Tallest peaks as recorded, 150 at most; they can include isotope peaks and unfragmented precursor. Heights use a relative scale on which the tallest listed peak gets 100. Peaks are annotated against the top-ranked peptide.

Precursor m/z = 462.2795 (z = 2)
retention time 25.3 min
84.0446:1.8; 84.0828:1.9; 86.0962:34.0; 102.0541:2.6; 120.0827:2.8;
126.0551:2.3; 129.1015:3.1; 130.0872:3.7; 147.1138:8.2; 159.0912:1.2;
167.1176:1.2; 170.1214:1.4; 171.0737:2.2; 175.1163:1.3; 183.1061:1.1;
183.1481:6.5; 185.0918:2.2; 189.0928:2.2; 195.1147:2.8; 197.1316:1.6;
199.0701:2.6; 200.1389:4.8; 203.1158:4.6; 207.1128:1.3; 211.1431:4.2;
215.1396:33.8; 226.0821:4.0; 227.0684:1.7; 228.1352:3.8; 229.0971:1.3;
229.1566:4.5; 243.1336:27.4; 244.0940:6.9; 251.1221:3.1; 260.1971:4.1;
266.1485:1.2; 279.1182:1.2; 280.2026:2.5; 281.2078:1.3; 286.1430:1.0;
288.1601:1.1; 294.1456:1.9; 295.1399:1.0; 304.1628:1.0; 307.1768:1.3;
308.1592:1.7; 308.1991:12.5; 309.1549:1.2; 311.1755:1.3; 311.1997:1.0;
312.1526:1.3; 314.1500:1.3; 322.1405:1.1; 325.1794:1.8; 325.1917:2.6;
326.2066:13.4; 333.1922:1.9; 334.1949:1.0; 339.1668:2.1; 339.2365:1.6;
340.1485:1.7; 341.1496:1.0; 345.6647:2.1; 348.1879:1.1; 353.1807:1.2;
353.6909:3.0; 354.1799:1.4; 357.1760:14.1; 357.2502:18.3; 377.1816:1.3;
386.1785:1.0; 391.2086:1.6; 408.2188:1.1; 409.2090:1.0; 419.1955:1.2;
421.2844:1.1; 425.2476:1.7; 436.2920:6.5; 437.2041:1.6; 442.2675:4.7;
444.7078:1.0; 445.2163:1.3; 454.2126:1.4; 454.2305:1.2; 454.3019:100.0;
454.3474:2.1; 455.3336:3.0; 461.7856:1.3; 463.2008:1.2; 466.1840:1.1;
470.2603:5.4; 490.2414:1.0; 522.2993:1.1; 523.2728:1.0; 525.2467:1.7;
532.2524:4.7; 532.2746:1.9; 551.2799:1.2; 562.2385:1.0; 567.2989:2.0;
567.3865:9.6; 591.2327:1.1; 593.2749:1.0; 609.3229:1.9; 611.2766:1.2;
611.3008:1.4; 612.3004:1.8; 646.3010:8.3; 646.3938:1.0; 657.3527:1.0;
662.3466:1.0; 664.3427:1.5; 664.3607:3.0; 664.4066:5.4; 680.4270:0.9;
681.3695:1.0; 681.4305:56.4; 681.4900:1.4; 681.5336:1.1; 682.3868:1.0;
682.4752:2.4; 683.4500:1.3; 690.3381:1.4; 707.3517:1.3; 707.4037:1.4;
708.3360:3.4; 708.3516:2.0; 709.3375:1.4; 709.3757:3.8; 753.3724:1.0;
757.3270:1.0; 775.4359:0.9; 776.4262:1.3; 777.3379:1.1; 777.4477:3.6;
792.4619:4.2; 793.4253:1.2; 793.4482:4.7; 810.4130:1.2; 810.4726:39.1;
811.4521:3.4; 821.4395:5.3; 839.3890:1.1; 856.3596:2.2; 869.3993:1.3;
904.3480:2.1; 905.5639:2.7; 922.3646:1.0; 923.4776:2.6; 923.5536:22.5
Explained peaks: 84.0446 imm E-H2O, 86.0962 imm L/I, 102.0541 imm E, 129.1015 y1-H2O, 130.0872 y1-NH3, 147.1138 y1, 167.1176 internal PP-CO, 183.1481 internal LP-CO, 195.1147 internal PP, 200.1389 internal NL-CO, 211.1431 internal LP, 215.1396 a2, 226.0821 internal EN-H2O, 228.1352 internal NL, 243.1336 b2, 244.0940 internal EN, 260.1971 y2, 308.1991 internal LPP, 339.1668 b3-H2O, 339.2365 y3-H2O, 340.1485 b3-NH3, 357.1760 b3, 357.2502 y3, 436.2920 y4-H2O, 442.2675 a4, 454.2305 internal ENLP, 454.3019 y4, 470.2603 b4, 567.3865 y5, 664.3607 b6, 664.4066 y6-NH3, 681.4305 y6, 777.4477 b7, 792.4619 y7-H2O, 793.4482 y7-NH3, 810.4726 y7, 923.5536 prec
Candidates: {"IENLPPIK": "99%"}
Elemental formula: C43H74N10O12; Mass error: -4.7 ppm; Bonds covered: 7 of 7

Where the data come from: This one is from Schistosoma haematobium. The sample: run type: fraction series; strain: Egyptian strain; extract: OFFGEL fraction, trypsin digest; fraction: 10. The digest was prepared with trypsin. The spectra were recorded on TripleTOF 5600.